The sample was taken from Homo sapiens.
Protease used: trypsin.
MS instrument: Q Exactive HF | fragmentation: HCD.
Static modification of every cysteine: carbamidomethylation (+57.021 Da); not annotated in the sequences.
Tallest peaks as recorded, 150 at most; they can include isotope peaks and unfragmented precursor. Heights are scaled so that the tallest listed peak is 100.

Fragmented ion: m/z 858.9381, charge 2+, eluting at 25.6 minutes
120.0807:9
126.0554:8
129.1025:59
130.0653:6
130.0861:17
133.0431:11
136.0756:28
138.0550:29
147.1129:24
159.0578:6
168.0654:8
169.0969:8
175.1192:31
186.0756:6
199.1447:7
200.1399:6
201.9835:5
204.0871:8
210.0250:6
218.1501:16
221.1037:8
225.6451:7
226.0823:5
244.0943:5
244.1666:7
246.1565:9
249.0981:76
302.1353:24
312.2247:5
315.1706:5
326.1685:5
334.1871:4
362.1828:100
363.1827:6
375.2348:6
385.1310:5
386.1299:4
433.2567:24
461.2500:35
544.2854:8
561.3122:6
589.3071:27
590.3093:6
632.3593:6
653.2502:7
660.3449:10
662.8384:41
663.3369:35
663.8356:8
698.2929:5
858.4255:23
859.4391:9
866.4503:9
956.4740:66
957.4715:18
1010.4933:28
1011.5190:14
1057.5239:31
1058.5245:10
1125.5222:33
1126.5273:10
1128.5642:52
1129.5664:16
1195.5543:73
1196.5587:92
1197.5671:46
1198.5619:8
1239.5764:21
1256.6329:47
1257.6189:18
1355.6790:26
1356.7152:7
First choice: (pyro)-EHLVQATPENLQEAR
Confidence: favoured, 70%
Neutral mass: 1715.862 Da
Explained peaks:
ion	m/z
y1+	175.1192
a2+	221.1037
int. EN-H2O	226.0823
int. EN	244.0943
y2+	246.1565
b2+	249.0981
a3+	334.1871
b3+	362.1828
b3+ isotope	363.1827
a4+	433.2567
b4+	461.2500
a5+	561.3122
b5+	589.3071
b5+ isotope	590.3093
b6+	660.3449
b12-H2O++	662.8384
b12-H2O++ isotope	663.3369
b12-H2O++ 2nd isotope	663.8356
y8+	956.4740
y8+ isotope	957.4715
y9+	1057.5239
y9+ isotope	1058.5245
y10+	1128.5642
y10+ isotope	1129.5664
y11-NH3+	1239.5764
y11+	1256.6329
y12+	1355.6790